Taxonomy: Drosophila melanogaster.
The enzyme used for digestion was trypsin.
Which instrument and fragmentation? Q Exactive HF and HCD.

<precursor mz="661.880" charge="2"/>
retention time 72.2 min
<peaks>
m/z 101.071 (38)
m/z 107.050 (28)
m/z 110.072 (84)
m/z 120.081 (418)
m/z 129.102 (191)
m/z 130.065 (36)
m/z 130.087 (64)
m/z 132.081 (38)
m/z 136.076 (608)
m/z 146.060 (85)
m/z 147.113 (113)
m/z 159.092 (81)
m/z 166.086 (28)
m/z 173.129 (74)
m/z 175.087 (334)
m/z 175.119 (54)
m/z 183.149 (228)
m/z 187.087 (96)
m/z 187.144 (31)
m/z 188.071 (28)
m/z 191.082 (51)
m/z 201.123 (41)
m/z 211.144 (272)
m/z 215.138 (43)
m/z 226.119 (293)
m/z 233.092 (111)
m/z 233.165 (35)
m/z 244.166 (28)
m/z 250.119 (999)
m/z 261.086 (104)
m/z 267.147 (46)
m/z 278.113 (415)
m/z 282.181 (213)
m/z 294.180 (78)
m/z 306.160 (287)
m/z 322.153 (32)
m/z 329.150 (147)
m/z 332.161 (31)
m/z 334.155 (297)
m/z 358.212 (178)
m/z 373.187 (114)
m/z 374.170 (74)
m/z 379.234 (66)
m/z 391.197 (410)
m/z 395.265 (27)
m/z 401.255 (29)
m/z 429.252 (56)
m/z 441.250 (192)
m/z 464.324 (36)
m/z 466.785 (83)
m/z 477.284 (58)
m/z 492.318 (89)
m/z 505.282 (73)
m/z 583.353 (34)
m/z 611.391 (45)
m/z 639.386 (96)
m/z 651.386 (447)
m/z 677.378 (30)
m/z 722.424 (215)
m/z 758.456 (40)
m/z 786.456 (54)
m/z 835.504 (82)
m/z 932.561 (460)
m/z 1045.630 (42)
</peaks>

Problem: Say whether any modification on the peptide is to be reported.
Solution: None to report.

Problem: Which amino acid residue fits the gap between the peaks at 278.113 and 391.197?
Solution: Subtraction gives 113.084, which matches the residue mass of leucine or isoleucine (L/I) (113.084).

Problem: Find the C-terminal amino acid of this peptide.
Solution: K = lysine.

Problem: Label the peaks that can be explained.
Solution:
- y1, 147.113
- y2, 294.180
- y3, 441.250
- y5, 651.386
- y6, 722.424
- y7, 835.504
- y8, 932.561
- y8²⁺, 466.785
- b2, 278.113
- b3, 391.197
- y1-H2O, 129.102
- y1-NH3, 130.087
- b2-NH3, 261.086
- b3-H2O, 373.187
- b3-NH3, 374.170
- a2, 250.119
- int. LP-CO, 183.149
- int. LP, 211.144
- int. PLA, 282.181
- int. PIF, 358.212
- int. PLAP, 379.234
- int. LPLA, 395.265
- int. APIF, 429.252
- int. PLAPI, 492.318
- int. PIFF, 505.282
- int. PLAPIF, 639.386
- Imm-F, 120.081
- Imm-Y, 136.076

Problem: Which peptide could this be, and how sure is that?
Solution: NYLPLAPIFFK 0.99

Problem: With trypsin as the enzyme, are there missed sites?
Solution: No.